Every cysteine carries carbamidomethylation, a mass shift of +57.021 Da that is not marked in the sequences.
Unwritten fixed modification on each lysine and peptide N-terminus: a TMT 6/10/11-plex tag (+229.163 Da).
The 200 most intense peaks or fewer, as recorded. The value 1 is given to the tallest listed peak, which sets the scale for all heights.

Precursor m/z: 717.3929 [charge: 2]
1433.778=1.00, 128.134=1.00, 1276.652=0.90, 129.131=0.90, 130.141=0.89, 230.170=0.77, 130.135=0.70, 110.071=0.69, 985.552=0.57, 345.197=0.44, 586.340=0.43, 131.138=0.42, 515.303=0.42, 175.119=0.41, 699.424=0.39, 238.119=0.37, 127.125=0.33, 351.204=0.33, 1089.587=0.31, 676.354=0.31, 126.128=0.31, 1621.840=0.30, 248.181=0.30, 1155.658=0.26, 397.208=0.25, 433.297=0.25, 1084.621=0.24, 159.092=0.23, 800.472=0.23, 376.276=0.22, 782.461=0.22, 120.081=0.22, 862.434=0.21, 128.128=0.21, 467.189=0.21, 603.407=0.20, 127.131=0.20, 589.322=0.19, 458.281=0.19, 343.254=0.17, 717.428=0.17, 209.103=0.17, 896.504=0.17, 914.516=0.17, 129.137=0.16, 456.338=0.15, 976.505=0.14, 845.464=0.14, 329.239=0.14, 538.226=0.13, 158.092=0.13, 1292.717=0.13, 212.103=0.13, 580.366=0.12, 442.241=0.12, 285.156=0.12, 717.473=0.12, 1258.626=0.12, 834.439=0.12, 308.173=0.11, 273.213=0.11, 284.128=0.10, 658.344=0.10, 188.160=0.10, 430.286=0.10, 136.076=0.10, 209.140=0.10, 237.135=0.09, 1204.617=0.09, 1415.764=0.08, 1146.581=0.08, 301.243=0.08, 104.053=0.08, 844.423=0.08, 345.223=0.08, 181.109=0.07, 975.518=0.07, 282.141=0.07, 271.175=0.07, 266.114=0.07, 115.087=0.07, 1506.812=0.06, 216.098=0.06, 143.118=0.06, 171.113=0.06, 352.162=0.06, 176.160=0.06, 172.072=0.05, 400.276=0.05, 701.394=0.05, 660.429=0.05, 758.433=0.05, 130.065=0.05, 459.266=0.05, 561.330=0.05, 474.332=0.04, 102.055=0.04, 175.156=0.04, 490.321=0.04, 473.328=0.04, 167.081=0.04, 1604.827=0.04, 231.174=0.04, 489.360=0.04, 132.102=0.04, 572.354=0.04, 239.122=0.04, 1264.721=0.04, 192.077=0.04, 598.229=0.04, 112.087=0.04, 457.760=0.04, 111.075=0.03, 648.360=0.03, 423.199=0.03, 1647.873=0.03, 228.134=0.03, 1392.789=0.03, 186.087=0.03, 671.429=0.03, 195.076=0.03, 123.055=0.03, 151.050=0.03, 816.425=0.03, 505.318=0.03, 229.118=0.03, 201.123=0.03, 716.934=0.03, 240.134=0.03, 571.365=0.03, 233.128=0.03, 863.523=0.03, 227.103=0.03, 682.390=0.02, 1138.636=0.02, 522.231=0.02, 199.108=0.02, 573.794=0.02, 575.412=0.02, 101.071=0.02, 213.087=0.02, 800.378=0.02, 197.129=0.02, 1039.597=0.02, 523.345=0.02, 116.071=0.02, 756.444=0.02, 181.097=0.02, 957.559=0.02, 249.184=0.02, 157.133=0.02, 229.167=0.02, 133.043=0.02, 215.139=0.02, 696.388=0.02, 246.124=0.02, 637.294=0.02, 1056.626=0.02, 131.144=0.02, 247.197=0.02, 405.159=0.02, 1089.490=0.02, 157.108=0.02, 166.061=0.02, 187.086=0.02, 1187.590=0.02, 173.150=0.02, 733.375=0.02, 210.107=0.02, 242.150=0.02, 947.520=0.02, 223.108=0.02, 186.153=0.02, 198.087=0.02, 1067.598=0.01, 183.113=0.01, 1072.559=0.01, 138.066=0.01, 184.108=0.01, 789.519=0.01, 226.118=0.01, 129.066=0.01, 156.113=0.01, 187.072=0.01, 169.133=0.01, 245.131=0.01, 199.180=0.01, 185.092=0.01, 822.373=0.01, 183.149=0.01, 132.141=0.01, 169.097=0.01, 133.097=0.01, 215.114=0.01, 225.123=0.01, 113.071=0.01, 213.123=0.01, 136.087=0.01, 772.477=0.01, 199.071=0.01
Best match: DLMSWINGIR
Probability: 99%
Mods: only the fixed ones; Chemical formula: C61[13C]4H105N16[15N]O17S; Theoretical neutral mass: 1432.7700 Da; Precursor mass error: +0.9 ppm; Explained intensity: 46%; Cleavages seen: 9 of 9; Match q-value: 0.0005; Organism: Homo sapiens; Measured neutral mass: 1432.771 Da; Stretches of unproven order: none
Assignments: 175.119 y1, 345.223 y3, 459.266 y4, 572.354 y5, 758.433 y6, 845.464 y7, 976.505 y8, 1089.587 y9, 345.197 b1, 458.281 b2, 589.322 b3, 676.354 b4, 862.434 b5, 975.518 b6, 1146.581 b8, 157.108 y1-H2O, 158.092 y1-NH3, 271.175 y2-NH3, 442.241 y4-NH3, 1072.559 y9-NH3, 658.344 b4-H2O, 844.423 b5-H2O, 430.286 a2, 561.330 a3, 648.360 a4, 834.439 a5, 947.520 a6, 1433.778 p, 285.156 internal ING, 405.159 internal MSW, 104.053 M immonium, 112.087 R-NH3 immonium, 159.092 W immonium, 230.170 whole tag, 126.128 reporter, 127.125 reporter, 127.131 reporter, 128.128 reporter, 128.134 reporter, 129.131 reporter, 129.137 reporter, 130.135 reporter, 130.141 reporter, 131.138 reporter, 131.144 reporter, 132.141 reporter isotope, 231.174 whole tag isotope

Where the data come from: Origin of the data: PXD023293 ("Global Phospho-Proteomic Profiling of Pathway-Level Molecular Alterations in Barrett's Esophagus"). This one is from Homo sapiens. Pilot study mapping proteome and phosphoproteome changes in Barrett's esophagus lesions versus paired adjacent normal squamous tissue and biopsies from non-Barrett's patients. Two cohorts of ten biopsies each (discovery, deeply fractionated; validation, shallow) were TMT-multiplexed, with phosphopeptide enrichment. Sample conditions: material: esophageal biopsy; multiplexed: Barrett's esophagus, paired adjacent normal and non-Barrett's control biopsies. enzyme=trypsin. Source instrument: Q Exactive HF-X. The peak lists were processed by MaxQuant, which moves fragments of known charge to their 1+ m/z.